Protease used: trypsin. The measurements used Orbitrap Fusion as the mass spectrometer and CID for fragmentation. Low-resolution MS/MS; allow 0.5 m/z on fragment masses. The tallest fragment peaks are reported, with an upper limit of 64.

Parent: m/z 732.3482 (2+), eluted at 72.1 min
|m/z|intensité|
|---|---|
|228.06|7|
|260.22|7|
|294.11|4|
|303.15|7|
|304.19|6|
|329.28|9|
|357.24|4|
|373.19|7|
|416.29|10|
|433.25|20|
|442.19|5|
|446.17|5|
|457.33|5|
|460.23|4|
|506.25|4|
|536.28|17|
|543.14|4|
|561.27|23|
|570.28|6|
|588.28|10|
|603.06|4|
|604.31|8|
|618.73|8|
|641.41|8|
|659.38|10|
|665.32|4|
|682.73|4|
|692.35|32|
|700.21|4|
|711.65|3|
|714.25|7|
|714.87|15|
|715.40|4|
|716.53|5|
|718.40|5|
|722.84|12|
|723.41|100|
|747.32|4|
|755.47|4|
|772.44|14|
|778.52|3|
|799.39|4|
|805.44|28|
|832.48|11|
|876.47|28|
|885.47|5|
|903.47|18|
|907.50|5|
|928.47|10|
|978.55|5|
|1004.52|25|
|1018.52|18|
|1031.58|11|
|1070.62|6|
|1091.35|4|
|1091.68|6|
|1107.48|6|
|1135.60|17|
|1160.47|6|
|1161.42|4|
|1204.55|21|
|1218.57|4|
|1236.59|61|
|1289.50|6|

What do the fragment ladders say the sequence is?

The precursor appears at m/z 732.3482 with charge 2+; its neutral mass is 1462.682 Da.

Series: y; read from: C-terminus; start: water plus a proton (19.018):
y2 304.19: +285.17 = a gap that may be E + R, or V + W (this step gives no order)
y3 433.25: +129.06 = E
y4 561.27: +128.02 = K/Q
y5 692.35: +131.08 = M
y6 805.44: +113.09 = L/I
y7 876.47: +71.03 = A
y8 1004.52: +128.05 = K/Q
y9 1135.60: +131.08 = M
y10 1236.59: +100.99 = T
Subtract the last y ion from the whole peptide (MH+): 227.10 = a gap that may be A + R, or K/Q + V, or L/I + N (this step gives no order)

b series read N-terminus first; origin at a proton (1.007):
b2 228.06: +227.05 = a gap that may be A + R, or K/Q + V, or L/I + N (this step gives no order)
b3 329.28: +101.22 = T
b4 460.23: +130.95 = M
b5 588.28: +128.05 = K/Q
b6 659.38: +71.10 = A
b7 772.44: +113.06 = L/I
b8 903.47: +131.03 = M
b9 1031.58: +128.11 = K/Q
b10 1160.47: +128.89 = E
b11 1289.50: +129.03 = E
Final b -> MH+ less water: 156.18 = R

So far the sequence reads (227.05 Da)TM(K/Q)ALM(K/Q)EER, with masses in place of the unread parts. Each L may be isoleucine.

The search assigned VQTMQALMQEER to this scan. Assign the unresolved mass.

227.05: VQ, 227.127 by calculation
Total: 1462.691 Da calculated, 1462.682 Da from the precursor.

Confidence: 99%
Identified fragments: 228.06 (b2) | 304.19 (y2) | 329.28 (b3) | 416.29 (y3-NH3) | 433.25 (y3) | 442.19 (b4-H2O) | 460.23 (b4) | 561.27 (y4) | 570.28 (b5-H2O) | 588.28 (b5) | 618.73 (y10²⁺) | 641.41 (b6-H2O) | 659.38 (b6) | 692.35 (y5) | 723.41 (prec-H2O²⁺) | 755.47 (b7-NH3) | 772.44 (b7) | 805.44 (y6) | 876.47 (y7) | 885.47 (b8-H2O) | 903.47 (b8) | 1004.52 (y8) | 1031.58 (b9) | 1135.60 (y9) | 1160.47 (b10) | 1161.42 (b10 iso1) | 1218.57 (y10-H2O) | 1236.59 (y10) | 1289.50 (b11)